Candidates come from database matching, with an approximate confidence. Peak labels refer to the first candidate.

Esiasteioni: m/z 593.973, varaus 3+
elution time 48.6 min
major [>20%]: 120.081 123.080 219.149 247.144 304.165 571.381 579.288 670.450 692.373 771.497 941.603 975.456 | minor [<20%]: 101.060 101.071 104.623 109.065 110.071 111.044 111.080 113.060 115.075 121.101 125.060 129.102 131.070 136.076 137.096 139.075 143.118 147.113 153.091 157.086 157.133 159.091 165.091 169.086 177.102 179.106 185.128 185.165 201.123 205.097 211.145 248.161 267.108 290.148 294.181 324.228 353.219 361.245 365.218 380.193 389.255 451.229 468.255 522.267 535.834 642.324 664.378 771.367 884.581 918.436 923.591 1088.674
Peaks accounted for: 147.113 (y(1)), 294.181 (y(2)), 365.218 (y(3)), 642.324 (y(5)), 771.367 (y(6)), 918.436 (y(7)), 975.456 (y(8)), 267.108 (b(2)), 380.193 (b(3)), 451.229 (b(4)), 579.288 (b(5)), 290.148 (b(5) 2+), 692.373 (b(6)), 129.102 (y(1)-H2O), 664.378 (a(6)), 101.071 (imm. Q), 110.071 (imm. H), 120.081 (imm. F), 136.076 (imm. Y)
Candidates, best first:
1) HELAQLLGFENYAFK, 99%
Formula: C84H122N20O23; Theoretical neutral mass: 1778.8992 Da; Share of listed intensity explained: 27%; Order taken from the database: H1-E2, N11-Y12

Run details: Digestion was done with trypsin. Measured on Orbitrap Exploris 480 (HCD).